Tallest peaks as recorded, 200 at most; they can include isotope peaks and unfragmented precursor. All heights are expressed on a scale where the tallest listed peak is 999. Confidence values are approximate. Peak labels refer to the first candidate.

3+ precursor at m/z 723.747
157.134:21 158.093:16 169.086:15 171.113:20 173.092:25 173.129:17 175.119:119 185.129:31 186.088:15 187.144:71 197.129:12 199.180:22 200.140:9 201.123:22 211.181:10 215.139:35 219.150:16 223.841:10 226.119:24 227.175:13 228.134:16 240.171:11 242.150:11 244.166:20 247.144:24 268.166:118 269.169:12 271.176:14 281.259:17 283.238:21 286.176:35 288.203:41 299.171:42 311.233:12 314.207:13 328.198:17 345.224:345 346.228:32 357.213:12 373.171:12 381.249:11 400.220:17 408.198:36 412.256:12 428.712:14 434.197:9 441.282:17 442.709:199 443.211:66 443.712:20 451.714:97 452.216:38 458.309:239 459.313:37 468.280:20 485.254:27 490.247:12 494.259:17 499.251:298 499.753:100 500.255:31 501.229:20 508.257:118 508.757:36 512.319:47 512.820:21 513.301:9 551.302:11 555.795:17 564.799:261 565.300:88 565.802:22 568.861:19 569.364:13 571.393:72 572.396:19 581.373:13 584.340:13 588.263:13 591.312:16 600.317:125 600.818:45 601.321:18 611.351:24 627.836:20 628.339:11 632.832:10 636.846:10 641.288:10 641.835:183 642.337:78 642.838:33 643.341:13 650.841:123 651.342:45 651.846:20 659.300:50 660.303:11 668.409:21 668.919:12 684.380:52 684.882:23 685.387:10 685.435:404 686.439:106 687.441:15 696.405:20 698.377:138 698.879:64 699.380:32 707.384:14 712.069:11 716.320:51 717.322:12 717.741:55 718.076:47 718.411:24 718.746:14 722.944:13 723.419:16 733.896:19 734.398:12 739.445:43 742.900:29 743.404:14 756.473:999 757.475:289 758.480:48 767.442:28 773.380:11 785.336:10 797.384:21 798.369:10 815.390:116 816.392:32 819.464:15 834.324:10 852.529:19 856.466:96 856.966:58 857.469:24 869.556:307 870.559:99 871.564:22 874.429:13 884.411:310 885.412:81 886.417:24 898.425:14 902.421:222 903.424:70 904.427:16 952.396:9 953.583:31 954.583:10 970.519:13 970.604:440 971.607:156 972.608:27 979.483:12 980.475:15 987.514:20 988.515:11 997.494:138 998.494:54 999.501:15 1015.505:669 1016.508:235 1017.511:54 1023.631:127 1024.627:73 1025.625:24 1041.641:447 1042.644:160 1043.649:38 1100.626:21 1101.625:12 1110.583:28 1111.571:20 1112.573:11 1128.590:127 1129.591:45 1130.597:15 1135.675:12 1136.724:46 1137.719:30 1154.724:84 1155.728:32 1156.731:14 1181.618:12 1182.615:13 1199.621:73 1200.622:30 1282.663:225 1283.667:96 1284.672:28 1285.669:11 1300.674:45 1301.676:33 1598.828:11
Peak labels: 175.119 y(1) +R, 288.203 y(2) +L, 345.224 y(3) +G, 458.309 y(4) +L, 571.393 y(5) +I, 685.435 y(6) +N, 756.473 y(7) +A, 869.556 y(8) +I, 970.604 y(9) +T, 1041.641 y(10) +A, 1154.724 y(11) +I, 171.113 b(1) +[Acetyl]-K, 373.171 b(3) +SD, 501.229 b(4) +Q, 588.263 b(5) +S, 659.300 b(6) +A, 716.320 b(7) +G, 815.390 b(8) +V, 408.198 b(8)(2+), 902.421 b(9) +S, 451.714 b(9)(2+), 1015.505 b(10) +L, 508.257 b(10)(2+), 1128.590 b(11) +I, 564.799 b(11)(2+), 1199.621 b(12) +A, 600.317 b(12)(2+), 1300.674 b(13) +T, 650.841 b(13)(2+), 707.384 b(14)(2+) +I, 742.900 b(15)(2+) +A, 1598.828 b(16) +N, 856.466 b(17)(2+) +I, 158.093 y(1)-NH3, 271.176 y(2)-NH3, 328.198 y(3)-NH3, 441.282 y(4)-NH3, 668.409 y(6)-NH3, 739.445 y(7)-NH3, 852.529 y(8)-NH3, 953.583 y(9)-NH3, 1023.631 y(10)-H2O, 512.319 y(10)-H2O(2+), 1136.724 y(11)-H2O, 568.861 y(11)-H2O(2+), 668.919 y(13)-H2O(2+), 641.288 b(6)-H2O, 797.384 b(8)-H2O, 798.369 b(8)-NH3, 884.411 b(9)-H2O, 442.709 b(9)-H2O(2+), 997.494 b(10)-H2O, 499.251 b(10)-H2O(2+), 1110.583 b(11)-H2O, 1111.571 b(11)-NH3, 555.795 b(11)-H2O(2+), 1181.618 b(12)-H2O, 591.312 b(12)-H2O(2+), 1282.663 b(13)-H2O, 641.835 b(13)-H2O(2+), 698.377 b(14)-H2O(2+), 733.896 b(15)-H2O(2+), 874.429 a(9), 987.514 a(10), 717.741 prec-H2O(3+), 157.134 IA-CO internal, 173.092 AT internal, 173.129 SL-CO internal, 185.129 IA internal, 186.088 AN internal, 187.144 TI-CO internal, 197.129 TI-H2O internal, 199.180 LI-CO internal, 200.140 NI-CO internal, 201.123 SL internal, 215.139 TI internal, 227.175 LI internal, 228.134 NI internal, 268.166 IAT-H2O internal, 286.176 IAT internal, 299.171 IAN internal, 314.207 SLI internal, 357.213 GVSL internal, 400.220 TIAN internal, 412.256 IANI internal, 269.169 IAT-H2O internal isotope, 346.228 y(3) isotope, 443.211 b(9)-H2O(2+) isotope, 443.712 b(9)-H2O(2+) 2nd isotope, 452.216 b(9)(2+) isotope, 459.313 y(4) isotope, 499.753 b(10)-H2O(2+) isotope, 500.255 b(10)-H2O(2+) 2nd isotope, 508.757 b(10)(2+) isotope, 512.820 y(10)-H2O(2+) isotope, 565.300 b(11)(2+) isotope, 565.802 b(11)(2+) 2nd isotope, 569.364 y(11)-H2O(2+) isotope, 572.396 y(5) isotope, 600.818 b(12)(2+) isotope, 601.321 b(12)(2+) 2nd isotope, 642.337 b(13)-H2O(2+) isotope, 642.838 b(13)-H2O(2+) 2nd isotope, 643.341 b(13)-H2O(2+) 3rd isotope, 651.342 b(13)(2+) isotope, 651.846 b(13)(2+) 2nd isotope, 660.303 b(6) isotope, 686.439 y(6) isotope, 687.441 y(6) 2nd isotope, 698.879 b(14)-H2O(2+) isotope, 699.380 b(14)-H2O(2+) 2nd isotope, 717.322 b(7) isotope, 718.076 prec-H2O(3+) isotope, 718.411 prec-H2O(3+) 2nd isotope, 718.746 prec-H2O(3+) 3rd isotope, 734.398 b(15)-H2O(2+) isotope, 743.404 b(15)(2+) isotope, 757.475 y(7) isotope, 758.480 y(7) 2nd isotope, 816.392 b(8) isotope, 856.966 b(17)(2+) isotope, 857.469 b(17)(2+) 2nd isotope, 870.559 y(8) isotope, 871.564 y(8) 2nd isotope, 885.412 b(9)-H2O isotope, 886.417 b(9)-H2O 2nd isotope, 903.424 b(9) isotope, 904.427 b(9) 2nd isotope, 954.583 y(9)-NH3 isotope, 971.607 y(9) isotope, 972.608 y(9) 2nd isotope, 988.515 a(10) isotope, 998.494 b(10)-H2O isotope, 999.501 b(10)-H2O 2nd isotope, 1016.508 b(10) isotope, 1017.511 b(10) 2nd isotope, 1024.627 y(10)-H2O isotope, 1025.625 y(10)-H2O 2nd isotope, 1042.644 y(10) isotope, 1043.649 y(10) 2nd isotope, 1112.573 b(11)-NH3 isotope, 1129.591 b(11) isotope, 1130.597 b(11) 2nd isotope, 1137.719 y(11)-H2O isotope, 1155.728 y(11) isotope, 1156.731 y(11) 2nd isotope, 1182.615 b(12)-H2O isotope, 1200.622 b(12) isotope, 1283.667 b(13)-H2O isotope, 1284.672 b(13)-H2O 2nd isotope, 1285.669 b(13)-H2O 3rd isotope, 1301.676 b(13) isotope
Top candidate: [Acetyl]-KSDQSAGVSLIATIANILGLR
Confidence: tentative

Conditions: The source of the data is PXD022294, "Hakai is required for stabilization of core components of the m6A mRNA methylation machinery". This one is from Drosophila melanogaster. Sample conditions: strain: S2R+; material: cells; genotype: control knockdown (lacZ dsRNA). The protease here was trypsin. Instrument and fragmentation method: Q Exactive Plus, HCD.